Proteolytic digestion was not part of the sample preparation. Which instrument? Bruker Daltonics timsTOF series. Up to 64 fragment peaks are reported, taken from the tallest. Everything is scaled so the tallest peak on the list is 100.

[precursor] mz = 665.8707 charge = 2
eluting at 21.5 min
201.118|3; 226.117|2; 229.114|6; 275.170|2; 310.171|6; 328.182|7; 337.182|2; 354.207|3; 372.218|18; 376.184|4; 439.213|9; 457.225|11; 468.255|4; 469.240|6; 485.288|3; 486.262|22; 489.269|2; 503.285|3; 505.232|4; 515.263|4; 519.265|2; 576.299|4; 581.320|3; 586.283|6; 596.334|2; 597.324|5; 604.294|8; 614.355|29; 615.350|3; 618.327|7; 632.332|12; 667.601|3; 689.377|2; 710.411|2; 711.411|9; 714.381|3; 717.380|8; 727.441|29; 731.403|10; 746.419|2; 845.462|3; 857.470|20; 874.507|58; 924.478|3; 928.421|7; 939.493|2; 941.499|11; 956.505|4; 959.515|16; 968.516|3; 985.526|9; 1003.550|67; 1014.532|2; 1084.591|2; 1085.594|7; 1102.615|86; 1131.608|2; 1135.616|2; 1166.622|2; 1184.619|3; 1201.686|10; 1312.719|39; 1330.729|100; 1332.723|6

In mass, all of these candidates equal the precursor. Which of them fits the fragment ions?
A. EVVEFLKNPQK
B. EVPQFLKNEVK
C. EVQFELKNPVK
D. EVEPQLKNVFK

Option A, EVVEFLKNPQK. Matching the b and y ions to the spectrum gives 17 for A, 9 for B, 5 for C and 5 for D.

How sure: 99%
Annotated peaks:
201.118: a2
226.117: internal PQ
229.114: b2
275.170: y2
310.171: b3-H2O
328.182: b3
354.207: y3-H2O
372.218: y3
376.184: internal VEF
439.213: b4-H2O
457.225: b4
468.255: y4-H2O
469.240: y4-NH3
486.262: y4
489.269: internal VEFL
503.285: internal FLKN
576.299: a5
586.283: b5-H2O
597.324: y5-NH3
604.294: b5
614.355: y5
615.350: y5 iso1
689.377: a6
710.411: y6-NH3
717.380: b6
727.441: y6
845.462: b7
857.470: y7-NH3
874.507: y7
941.499: b8-H2O
959.515: b8
985.526: y8-H2O
1003.550: y8
1084.591: y9-H2O
1085.594: y9-NH3
1102.615: y9
1166.622: b10-H2O
1184.619: b10
1201.686: y10
1330.729: precursor